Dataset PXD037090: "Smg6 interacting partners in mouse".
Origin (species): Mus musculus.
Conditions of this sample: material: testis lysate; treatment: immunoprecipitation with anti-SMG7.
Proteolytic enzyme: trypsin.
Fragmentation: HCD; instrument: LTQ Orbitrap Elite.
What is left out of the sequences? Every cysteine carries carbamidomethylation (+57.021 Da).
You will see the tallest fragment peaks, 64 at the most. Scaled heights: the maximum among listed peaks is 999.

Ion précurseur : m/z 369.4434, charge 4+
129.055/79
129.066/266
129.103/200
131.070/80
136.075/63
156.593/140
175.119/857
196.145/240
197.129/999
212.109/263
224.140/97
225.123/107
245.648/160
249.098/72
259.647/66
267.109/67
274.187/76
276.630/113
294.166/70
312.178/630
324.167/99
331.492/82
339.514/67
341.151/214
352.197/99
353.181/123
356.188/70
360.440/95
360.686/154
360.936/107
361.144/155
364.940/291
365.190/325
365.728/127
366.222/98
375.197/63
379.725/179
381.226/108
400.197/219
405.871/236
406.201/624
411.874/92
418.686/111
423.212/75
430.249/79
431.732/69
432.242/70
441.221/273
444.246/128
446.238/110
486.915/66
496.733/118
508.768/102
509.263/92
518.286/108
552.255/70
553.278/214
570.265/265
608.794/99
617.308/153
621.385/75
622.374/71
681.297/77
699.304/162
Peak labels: 156.593: y(2)^2, 175.119: y(1), 212.109: y(3)-18^2, 224.140: b(2)-18, 225.123: b(2)-17, 249.098: internal HE-18, 267.109: internal HE, 276.630: y(4)-18^2, 294.166: y(2)-18, 312.178: y(2), 331.492: y(7)^3, 341.151: y(5)-18^2, 352.197: b(3)-18, 353.181: b(3)-17, 364.940: precursor-18^4, 365.190: precursor-17^4, 379.725: b(6)-18^2, 411.874: y(9)^3, 418.686: y(6)^2, 423.212: y(3)-18, 441.221: y(3), 444.246: b(7)-18^2, 496.733: y(7)^2, 508.768: b(8)-18^2, 509.263: b(8)-17^2, 552.255: y(4)-18, 553.278: y(8)^2, 570.265: y(4), 608.794: y(9)-17^2, 617.308: y(9)^2, 621.385: b(5)-18, 681.297: y(5)-18, 699.304: y(5)
Possible sequences:
- QIQLRHEEEHR: near certain, 99%
Mods: none | Matched intensity: 54% | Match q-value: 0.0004 | Organism: Mus musculus | Observed mass: 1473.744 Da